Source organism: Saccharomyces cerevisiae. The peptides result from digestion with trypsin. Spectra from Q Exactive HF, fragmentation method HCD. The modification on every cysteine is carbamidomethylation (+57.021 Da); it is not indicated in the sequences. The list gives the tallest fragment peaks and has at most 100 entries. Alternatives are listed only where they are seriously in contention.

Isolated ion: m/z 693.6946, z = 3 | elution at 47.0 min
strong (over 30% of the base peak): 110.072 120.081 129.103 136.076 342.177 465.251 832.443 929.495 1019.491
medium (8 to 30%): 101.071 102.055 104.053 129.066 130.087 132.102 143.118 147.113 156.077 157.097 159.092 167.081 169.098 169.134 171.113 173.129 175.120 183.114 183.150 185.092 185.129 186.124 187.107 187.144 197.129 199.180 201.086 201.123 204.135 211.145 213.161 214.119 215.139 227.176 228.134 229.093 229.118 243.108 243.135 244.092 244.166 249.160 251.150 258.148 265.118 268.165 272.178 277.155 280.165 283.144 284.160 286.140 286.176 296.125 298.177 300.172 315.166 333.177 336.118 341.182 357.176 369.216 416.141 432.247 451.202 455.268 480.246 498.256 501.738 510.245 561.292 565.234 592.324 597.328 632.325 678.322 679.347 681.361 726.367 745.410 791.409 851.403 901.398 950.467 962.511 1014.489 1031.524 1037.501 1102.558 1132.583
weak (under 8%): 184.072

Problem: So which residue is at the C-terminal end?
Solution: Lysine, symbol K.

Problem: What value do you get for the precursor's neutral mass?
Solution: 2078.062 Da, obtained as 3 × (m/z − 1.00728).

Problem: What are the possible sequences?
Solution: NNIIHSGDVSIPSLAEVEGK - 99%

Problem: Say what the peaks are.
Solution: Imm-E at 102.055 | Imm-H at 110.072 | y1-18 at 129.103 | y1-17 at 130.087 | y1 at 147.113 | y2-18 at 186.124 | y2-17 at 187.107 | y2 at 204.135 | b2 at 229.093 | SIP-18 internal at 280.165 | VEG internal at 286.140 | SIP internal at 298.177 | y3-18 at 315.166 | y3 at 333.177 | b3 at 342.177 | PSLA internal at 369.216 | y4 at 432.247 | y9^2 at 465.251 | PSLAE internal at 498.256 | b10-18^2 at 510.245 | y5 at 561.292 | b5 at 592.324 | PSLAEV internal at 597.328 | y6 at 632.325 | b6 at 679.347 | y7 at 745.410 | y8 at 832.443 | b8 at 851.403 | y9 at 929.495 | b9 at 950.467 | b10-18 at 1019.491 | b10 at 1037.501 | b11-18 at 1132.583